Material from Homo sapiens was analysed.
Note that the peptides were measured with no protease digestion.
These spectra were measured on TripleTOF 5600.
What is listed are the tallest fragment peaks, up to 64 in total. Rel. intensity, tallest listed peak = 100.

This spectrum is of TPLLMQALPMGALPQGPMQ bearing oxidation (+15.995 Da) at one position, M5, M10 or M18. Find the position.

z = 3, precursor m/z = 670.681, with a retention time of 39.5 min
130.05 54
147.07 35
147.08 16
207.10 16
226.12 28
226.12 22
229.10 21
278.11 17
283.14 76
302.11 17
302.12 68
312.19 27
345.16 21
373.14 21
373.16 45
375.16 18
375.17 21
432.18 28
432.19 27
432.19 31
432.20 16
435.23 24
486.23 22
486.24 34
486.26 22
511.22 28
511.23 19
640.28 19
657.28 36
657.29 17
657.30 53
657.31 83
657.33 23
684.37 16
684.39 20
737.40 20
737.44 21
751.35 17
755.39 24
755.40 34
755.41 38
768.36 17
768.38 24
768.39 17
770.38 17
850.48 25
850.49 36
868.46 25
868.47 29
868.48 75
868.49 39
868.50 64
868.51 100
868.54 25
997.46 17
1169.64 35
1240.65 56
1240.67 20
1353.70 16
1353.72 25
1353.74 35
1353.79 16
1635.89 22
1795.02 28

The modification must be on M10, not on M5, to fit b6+ at 684.37, b7+ at 755.41 and b8+ at 868.49. When tested against y6+ at 657.30, b11+ at 1169.64 and b12+ at 1240.65, the placement at M10 holds and the placement at M18 does not. The peptide is TPLLMQALPM[+15.9949]GALPQGPMQ; the site is M10.

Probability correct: 99%
Peak assignments: 130.05 (y1-NH3+) | 147.07 (y1+) | 278.11 (y2+) | 283.14 (PQG internal) | 302.12 (PM[+15.9949]G internal) | 312.19 (b3+) | 373.16 (PM[+15.9949]GA internal) | 375.17 (y3+) | 432.19 (y4+) | 486.23 (PM[+15.9949]GAL internal) | 511.23 (PQGPM internal) | 640.28 (y6-NH3+) | 657.30 (y6+) | 684.37 (b6+) | 737.40 (b7-H2O+) | 755.41 (b7+) | 770.38 (y7+) | 850.49 (b8-H2O+) | 868.49 (b8+) | 1169.64 (b11+) | 1240.65 (b12+) | 1353.72 (b13+) | 1635.89 (b16+)